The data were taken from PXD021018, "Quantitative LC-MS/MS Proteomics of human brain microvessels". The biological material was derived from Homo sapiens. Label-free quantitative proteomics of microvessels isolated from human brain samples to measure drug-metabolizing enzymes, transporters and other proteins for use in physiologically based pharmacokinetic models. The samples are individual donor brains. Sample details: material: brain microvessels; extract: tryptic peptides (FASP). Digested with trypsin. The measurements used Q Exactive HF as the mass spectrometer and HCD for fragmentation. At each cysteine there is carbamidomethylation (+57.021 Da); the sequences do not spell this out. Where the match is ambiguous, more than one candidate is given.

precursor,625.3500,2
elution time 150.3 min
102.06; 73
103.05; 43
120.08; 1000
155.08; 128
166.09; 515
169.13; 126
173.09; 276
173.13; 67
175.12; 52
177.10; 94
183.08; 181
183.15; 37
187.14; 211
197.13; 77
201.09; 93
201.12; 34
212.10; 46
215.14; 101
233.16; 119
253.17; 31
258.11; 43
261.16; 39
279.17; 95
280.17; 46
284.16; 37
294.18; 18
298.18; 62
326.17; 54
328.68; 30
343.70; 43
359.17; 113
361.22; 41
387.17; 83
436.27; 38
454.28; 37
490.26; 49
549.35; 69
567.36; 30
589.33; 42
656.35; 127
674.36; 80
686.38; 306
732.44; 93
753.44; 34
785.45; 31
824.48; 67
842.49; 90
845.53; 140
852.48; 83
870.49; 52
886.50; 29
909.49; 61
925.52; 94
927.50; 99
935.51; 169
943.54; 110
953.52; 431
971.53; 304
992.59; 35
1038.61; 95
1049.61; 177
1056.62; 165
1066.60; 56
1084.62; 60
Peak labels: y1 +F = 166.09, y2 +I = 279.17, y6 = 732.44, y7 +L = 845.53, y8 +F = 992.59, y9 +G = 1049.61, b2 +EA = 201.09, b3 +G = 258.11, b6 +FLR = 674.36, b8 +PV = 870.49, b9 +T = 971.53, b10 +I = 1084.62, y2-H2O = 261.16, b2-H2O = 183.08, b4-H2O = 387.17, b6-H2O = 656.35, b6-H2O++ = 328.68, b8-H2O = 852.48, b9-H2O = 953.52, b10-H2O = 1066.60, a1 = 102.06, a2 = 173.09, a8 = 842.49, a9 = 943.54, a10 = 1056.62, PV-CO internal = 169.13, VT-CO internal = 173.13, TI-CO internal = 187.14, PV internal = 197.13, VT internal = 201.12, TI internal = 215.14, PVT-H2O internal = 280.17, PVT internal = 298.18, RPVT internal = 454.28, F immonium = 120.08
Proposed peptides: {"EAGFLRPVTIF": "high"}
Modified residues: none
Molecular formula: C60H92N14O15
Precursor error: -1.0 ppm
Cleavages seen: 8 of 10
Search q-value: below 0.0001
Protein's organism: Homo sapiens
Stretches of unproven order: E1-A2, P7-V8